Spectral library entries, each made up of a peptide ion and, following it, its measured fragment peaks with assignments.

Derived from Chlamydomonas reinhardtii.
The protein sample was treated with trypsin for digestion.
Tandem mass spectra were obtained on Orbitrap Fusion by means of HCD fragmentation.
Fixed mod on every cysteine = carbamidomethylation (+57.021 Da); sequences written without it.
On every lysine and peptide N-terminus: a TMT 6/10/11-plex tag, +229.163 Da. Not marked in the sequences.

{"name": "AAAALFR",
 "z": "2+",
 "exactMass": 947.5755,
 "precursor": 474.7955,
 "mz": [112.09, 115.09, 116.07, 120.08, 158.09, 173.15, 173.47, 175.12, 176.16, 186.15, 188.16, 190.10, 214.12, 230.17, 233.17, 256.17, 261.16, 262.16, 273.21, 287.15, 301.21, 305.16, 322.19, 327.20, 331.21, 343.26, 344.25, 357.19, 359.20, 372.25, 415.29, 418.25, 435.27, 442.28, 443.28, 453.79, 465.79, 467.28, 470.28, 472.29, 486.33, 489.28, 506.31, 513.32, 514.23, 514.32, 577.35, 599.41, 626.41, 627.40, 645.41, 648.39, 719.42, 746.48, 749.46, 773.44, 774.47, 776.45, 790.47, 791.46, 793.47, 819.45, 822.47, 823.45],
 "h": [4, 3, 3, 24, 11, 2, 4, 42, 1, 2, 1, 6, 2, 20, 2, 1, 1, 1, 6, 1, 10, 18, 3, 1, 1, 2, 2, 1, 2, 7, 2, 3, 2, 2, 21, 2, 4, 1, 1, 2, 4, 1, 3, 3, 1, 77, 7, 7, 3, 68, 1, 17, 17, 5, 1, 2, 13, 8, 1, 72, 100, 2, 2, 1],
 "ann": ["immonium R-NH3", "", "", "immonium F", "y1-NH3", "", "", "y1", "", "", "", "", "internal AAA", "tag ion", "internal LF-CO", "internal AAL", "internal LF", "", "a1", "", "b1", "y2-NH3", "y2", "internal AAAL", "", "", "a2", "", "", "b2", "a3", "y3-NH3", "y3", "", "b3", "", "precursor-H2O 2+", "", "", "", "a4", "y4-NH3", "y4", "", "", "b4", "y5", "a5", "", "b5", "", "y6", "", "a6", "", "", "b6", "", "", "", "", "", "", ""]}
Match confidence: 0.99

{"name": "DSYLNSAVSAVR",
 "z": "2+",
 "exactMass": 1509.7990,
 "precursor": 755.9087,
 "mz": [158.09, 173.47, 173.48, 175.12, 230.17, 248.18, 257.16, 258.15, 273.21, 328.20, 345.20, 376.28, 404.24, 411.72, 415.23, 432.23, 446.23, 455.23, 481.74, 490.75, 521.82, 531.33, 540.28, 558.38, 567.30, 574.79, 583.80, 595.29, 602.36, 680.39, 689.40, 708.38, 723.41, 734.40, 734.90, 738.39, 740.90, 741.40, 746.42, 746.90, 774.44, 786.41, 794.42, 803.44, 822.42, 891.44, 892.45, 909.45, 916.52, 952.49, 962.48, 980.49, 1055.53, 1079.57, 1148.59, 1166.61, 1219.62, 1237.63, 1281.65, 1335.67, 1336.68, 1338.67, 1353.68, 1356.69],
 "h": [9, 14, 5, 59, 38, 6, 14, 7, 10, 6, 44, 7, 10, 5, 10, 23, 19, 13, 22, 8, 7, 6, 8, 14, 17, 5, 6, 35, 10, 7, 13, 34, 26, 5, 7, 6, 22, 9, 6, 66, 5, 9, 5, 37, 27, 8, 5, 24, 33, 6, 10, 49, 6, 62, 11, 94, 11, 17, 25, 7, 20, 11, 84, 100],
 "ann": ["y1-NH3", "", "", "y1", "tag ion", "", "y2-NH3", "internal SAV", "", "y3-NH3", "b1", "", "a2", "", "y4-NH3", "b2", "", "", "", "", "", "y5", "", "", "a3", "", "", "b3", "y6", "", "y7", "b4", "", "", "", "", "", "", "", "precursor-H2O 2+", "", "y8-NH3", "a5", "y8", "b5", "b6-H2O", "", "b6", "y9", "a7", "b7-H2O", "b7", "", "", "", "y11", "b10-H2O", "b10", "", "", "", "", "", ""]}
Match confidence: 0.99

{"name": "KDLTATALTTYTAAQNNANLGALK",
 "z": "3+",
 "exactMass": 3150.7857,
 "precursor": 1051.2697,
 "mz": [136.08, 138.05, 173.47, 204.09, 212.10, 230.17, 284.12, 292.13, 301.10, 376.28, 460.26, 477.32, 489.36, 495.22, 544.84, 548.36, 580.36, 617.42, 619.40, 623.33, 636.90, 678.42, 687.43, 716.45, 719.95, 722.40, 728.95, 730.50, 737.95, 810.48, 835.48, 844.55, 861.00, 870.01, 886.56, 896.53, 915.59, 971.54, 984.50, 998.55, 999.54, 1001.57, 1029.60, 1036.53, 1045.53, 1049.62, 1126.61, 1127.61, 1143.67, 1162.52, 1218.58, 1259.67, 1272.79, 1332.74, 1333.73, 1497.74, 1518.74, 1543.84, 1544.83, 1545.84, 1587.77, 1588.78, 1930.02, 1931.22],
 "h": [8, 8, 51, 9, 17, 18, 10, 6, 7, 25, 8, 18, 10, 9, 7, 12, 11, 19, 8, 11, 20, 10, 7, 100, 9, 34, 22, 11, 10, 14, 37, 11, 15, 8, 22, 7, 7, 6, 7, 20, 25, 7, 10, 8, 7, 18, 21, 26, 11, 7, 9, 7, 9, 6, 12, 10, 8, 8, 11, 15, 7, 14, 9, 7],
 "ann": ["immonium Y", "", "", "", "", "tag ion", "", "", "", "y1", "", "", "y2", "", "b6 2+", "", "b7 2+", "y4", "", "", "b8 2+", "b9-H2O 2+", "b9 2+", "", "", "", "b10-H2O 2+", "y5", "b10 2+", "b11-H2O 2+", "", "y6", "b12-H2O 2+", "b12 2+", "", "b13-H2O 2+", "y7", "", "", "", "", "", "", "", "", "", "", "", "y9", "", "", "b20-NH3 2+", "b8", "", "", "", "", "", "", "", "", "", "", ""]}
Match confidence: 0.99